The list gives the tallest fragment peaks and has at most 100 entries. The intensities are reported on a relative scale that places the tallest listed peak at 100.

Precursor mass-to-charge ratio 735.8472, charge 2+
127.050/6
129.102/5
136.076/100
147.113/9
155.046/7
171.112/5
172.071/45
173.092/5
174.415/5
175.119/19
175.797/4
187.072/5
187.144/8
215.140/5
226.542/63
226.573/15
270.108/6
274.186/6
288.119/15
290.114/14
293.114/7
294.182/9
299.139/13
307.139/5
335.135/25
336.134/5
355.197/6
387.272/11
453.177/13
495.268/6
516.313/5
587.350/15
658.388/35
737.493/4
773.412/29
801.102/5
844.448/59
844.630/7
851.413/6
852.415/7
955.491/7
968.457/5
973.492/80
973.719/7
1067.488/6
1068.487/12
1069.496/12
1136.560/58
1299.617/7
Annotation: 136.076 is Y immonium, 973.492 is y9, 844.448 is y8, 1136.560 is y10, 172.071 is b2, 658.388 is y6, 773.412 is y7, 335.135 is b3, 175.119 is y1, 587.350 is y5, 387.272 is y3, 155.046 is b2-NH3, 293.114 is internal-YE, 955.491 is y9-H2O, 1299.617 is y11, 274.186 is y2, 516.313 is y4, 307.139 is a3, 187.072 is internal-AD
Proposed sequence: GNYYEADAAELVR
Match confidence: 99%
PTMs: none; Molecular formula: C64H95N17O23; Calculated monoisotopic mass: 1469.6787 Da; Mass error: +0.8 ppm; Cleavages seen: 11 of 12; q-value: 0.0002; Neutral mass: 1469.680 Da; Residues whose order the peaks leave open: G1-N2

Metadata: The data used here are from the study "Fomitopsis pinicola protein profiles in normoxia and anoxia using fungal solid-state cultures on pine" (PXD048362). The sample comes from Fomitopsis pinicola. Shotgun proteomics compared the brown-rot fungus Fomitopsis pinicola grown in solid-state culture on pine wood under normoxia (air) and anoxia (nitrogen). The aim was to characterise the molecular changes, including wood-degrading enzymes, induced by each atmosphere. Digestion was done with trypsin. The data come from Orbitrap Exploris 480.